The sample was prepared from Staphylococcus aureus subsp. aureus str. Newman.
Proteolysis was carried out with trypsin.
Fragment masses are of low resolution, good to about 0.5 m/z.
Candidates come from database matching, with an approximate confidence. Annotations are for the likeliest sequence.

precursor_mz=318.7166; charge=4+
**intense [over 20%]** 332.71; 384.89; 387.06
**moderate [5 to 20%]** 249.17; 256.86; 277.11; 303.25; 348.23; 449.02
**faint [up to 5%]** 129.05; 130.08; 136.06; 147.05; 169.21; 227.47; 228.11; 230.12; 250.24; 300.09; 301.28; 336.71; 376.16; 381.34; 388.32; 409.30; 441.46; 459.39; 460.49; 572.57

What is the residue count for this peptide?
It has 11 residues.

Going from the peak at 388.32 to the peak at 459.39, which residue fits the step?
The interval measures 71.07 and matches alanine (A), residue mass 71.04.

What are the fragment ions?
136.06 = Imm-Y; 230.12 = y4^2+; 249.17 = a2; 277.11 = b2; 301.28 = b5^2+; 332.71 = y9^3+; 348.23 = a3; 384.89 = y7^2+; 387.06 = y10^3+; 388.32 = y3; 449.02 = y8^2+; 459.39 = y4; 460.49 = y4 isotope

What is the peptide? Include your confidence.
LYVKPVLALKK, 99%

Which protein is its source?
Phosphoribosylformylglycinamidine cyclo-ligase (purM, A6QFS9), residues 224 to 234.

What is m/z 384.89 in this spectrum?
m/z: 384.89 | Ion: y7^2+ | Description: the last 7 residues (PVLALKK), charge 2+